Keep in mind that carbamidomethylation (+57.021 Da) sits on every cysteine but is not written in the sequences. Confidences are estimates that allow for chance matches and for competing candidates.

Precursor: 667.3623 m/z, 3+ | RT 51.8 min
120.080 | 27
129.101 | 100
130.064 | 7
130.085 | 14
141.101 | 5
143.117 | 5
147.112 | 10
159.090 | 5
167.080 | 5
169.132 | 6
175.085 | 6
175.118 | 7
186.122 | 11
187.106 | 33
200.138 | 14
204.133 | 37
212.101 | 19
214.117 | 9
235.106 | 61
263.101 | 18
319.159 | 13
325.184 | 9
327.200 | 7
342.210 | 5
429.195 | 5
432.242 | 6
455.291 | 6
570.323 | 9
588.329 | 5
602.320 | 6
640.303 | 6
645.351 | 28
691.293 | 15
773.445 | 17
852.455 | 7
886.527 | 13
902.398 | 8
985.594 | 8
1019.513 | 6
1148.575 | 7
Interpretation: DFAKDNPNLVIKGGVLDGK
Posterior probability: 99%
Mods: none
Molecular formula: C89H146N24O28
Error: -4.4 ppm
Matched intensity: 85%
Bonds covered: 12 of 18
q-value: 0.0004
Protein match: Large ribosomal subunit protein uL10 (rplJ, P41103)
Residues: 95-113
Taxon: Streptomyces coelicolor
Precursor neutral mass: 1999.065 Da
Order not shown by the fragments: D1-F2, A3-N6, P7-N8, G14-V15
Peak annotations:
120.080 | 27 <imm F>
129.101 | 100 <y1-H2O>
130.064 | 7 <unknown>
130.085 | 14 <y1-NH3>
141.101 | 5 <unknown>
143.117 | 5 <unknown>
147.112 | 10 <y1>
159.090 | 5 <unknown>
167.080 | 5 <unknown>
169.132 | 6 <unknown>
175.085 | 6 <unknown>
175.118 | 7 <unknown>
186.122 | 11 <y2-H2O>
187.106 | 33 <y2-NH3>
200.138 | 14 <AK internal>
204.133 | 37 <y2>
212.101 | 19 <NP internal>
214.117 | 9 <GGV internal>
235.106 | 61 <a2>
263.101 | 18 <b2>
319.159 | 13 <y3>
325.184 | 9 <PNL internal>
327.200 | 7 <NLV internal>
342.210 | 5 <KGGV internal>
429.195 | 5 <unknown>
432.242 | 6 <y4>
455.291 | 6 <unknown>
570.323 | 9 <y6-H2O>
588.329 | 5 <y6>
602.320 | 6 <unknown>
640.303 | 6 <unknown>
645.351 | 28 <y7>
691.293 | 15 <b6>
773.445 | 17 <y8>
852.455 | 7 <unknown>
886.527 | 13 <y9>
902.398 | 8 <b8>
985.594 | 8 <y10>
1019.513 | 6 <unknown>
1148.575 | 7 <unknown>

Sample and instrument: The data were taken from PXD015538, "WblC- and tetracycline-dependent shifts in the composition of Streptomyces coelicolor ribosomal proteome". Origin (species): Streptomyces coelicolor A3(2). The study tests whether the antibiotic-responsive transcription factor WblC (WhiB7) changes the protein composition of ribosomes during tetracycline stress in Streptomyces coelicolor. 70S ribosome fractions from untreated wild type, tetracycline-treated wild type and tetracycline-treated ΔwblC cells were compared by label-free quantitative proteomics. Experimental condition: strain: A3(2); material: 70S ribosome fraction; genotype: wblC deletion mutant; treatment: tetracycline; dose: 0.25 µg/ml; time: 2 h. Digestion protease: trypsin. The fragmentation method was HCD, and the measurements were made on Q Exactive.